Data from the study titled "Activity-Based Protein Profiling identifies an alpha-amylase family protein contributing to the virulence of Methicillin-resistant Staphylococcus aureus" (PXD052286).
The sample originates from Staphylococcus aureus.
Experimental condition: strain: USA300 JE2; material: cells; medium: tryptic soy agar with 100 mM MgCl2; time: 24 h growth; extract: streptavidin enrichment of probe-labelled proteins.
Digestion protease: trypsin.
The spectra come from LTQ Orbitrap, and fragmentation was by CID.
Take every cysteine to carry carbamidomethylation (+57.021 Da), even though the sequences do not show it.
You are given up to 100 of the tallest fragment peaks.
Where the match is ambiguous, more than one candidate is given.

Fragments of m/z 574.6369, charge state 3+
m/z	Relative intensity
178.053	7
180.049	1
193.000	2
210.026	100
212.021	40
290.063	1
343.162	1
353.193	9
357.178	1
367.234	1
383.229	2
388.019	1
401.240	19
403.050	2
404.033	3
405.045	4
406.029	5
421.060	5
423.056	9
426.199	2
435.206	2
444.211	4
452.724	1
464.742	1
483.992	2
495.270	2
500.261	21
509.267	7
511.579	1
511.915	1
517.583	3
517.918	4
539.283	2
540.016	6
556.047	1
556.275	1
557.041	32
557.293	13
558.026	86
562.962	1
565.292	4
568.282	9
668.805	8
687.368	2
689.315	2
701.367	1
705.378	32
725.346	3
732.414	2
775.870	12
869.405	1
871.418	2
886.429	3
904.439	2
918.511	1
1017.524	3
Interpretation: KPDYELASIPTVSSSK
Assignment confidence: long shot
Alternatives: none
Measured neutral mass: 1720.889 Da
Assignments:
y7++: 353.193
b8-NH3++: 444.211
b8++: 452.724
b9-H2O++: 500.261
b9++: 509.267
y7-H2O: 687.368
b13++: 701.367
y7: 705.378
b8-H2O: 886.429
b8: 904.439
b9: 1017.524